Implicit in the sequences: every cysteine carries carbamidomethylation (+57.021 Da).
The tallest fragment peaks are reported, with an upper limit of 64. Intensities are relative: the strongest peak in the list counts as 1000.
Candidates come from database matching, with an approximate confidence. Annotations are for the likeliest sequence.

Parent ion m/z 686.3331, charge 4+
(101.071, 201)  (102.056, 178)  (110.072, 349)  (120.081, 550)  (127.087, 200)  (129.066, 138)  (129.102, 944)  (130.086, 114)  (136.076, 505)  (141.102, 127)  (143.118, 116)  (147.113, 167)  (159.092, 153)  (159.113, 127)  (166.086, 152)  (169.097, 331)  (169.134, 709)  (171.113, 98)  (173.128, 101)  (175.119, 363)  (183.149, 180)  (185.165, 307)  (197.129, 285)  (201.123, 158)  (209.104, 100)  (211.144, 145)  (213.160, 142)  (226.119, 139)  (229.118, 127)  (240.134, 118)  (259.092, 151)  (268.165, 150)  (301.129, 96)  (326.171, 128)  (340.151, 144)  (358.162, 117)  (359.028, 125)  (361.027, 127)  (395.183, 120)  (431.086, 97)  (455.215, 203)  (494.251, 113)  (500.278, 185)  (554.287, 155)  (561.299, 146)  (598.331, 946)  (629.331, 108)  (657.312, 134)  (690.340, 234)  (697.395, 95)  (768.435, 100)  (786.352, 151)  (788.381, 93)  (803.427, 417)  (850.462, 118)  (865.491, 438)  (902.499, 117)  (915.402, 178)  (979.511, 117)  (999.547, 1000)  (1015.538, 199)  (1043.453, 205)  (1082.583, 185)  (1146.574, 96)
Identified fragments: 999.547 y8 | 136.076 Imm-Y | 803.427 y6 | 175.119 y1 | 110.072 Imm-H | 690.340 y5 | 1043.453 b8 | 455.215 int(PVEE) | 101.071 Imm-Q | 1082.583 y9-64 | 500.278 y8^2 | 915.402 b7 | 102.056 Imm-E | 159.092 Imm-W | 786.352 b6 | 561.299 y4 | 340.151 int(VEE-18) | 657.312 b5 | 326.171 int(PVE) | 395.183 int(WAH) | 358.162 int(VEE) | 902.499 y7 | 494.251 b4 | 1146.574 y9
Rank 1: VWAHYEEQPVEEVM[+15.9949]PVLEEKER - 0.99
Calculated monoisotopic mass: 2741.3007 Da
Explained intensity: 39%
Bonds covered: 12 of 21
Protein: Staphylococcal nuclease domain-containing protein 1 (SND1, Q7KZF4)
Organism: Homo sapiens

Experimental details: The sample analysed here came from Homo sapiens. Enzyme used for proteolysis: trypsin. MS/MS fragmentation: HCD.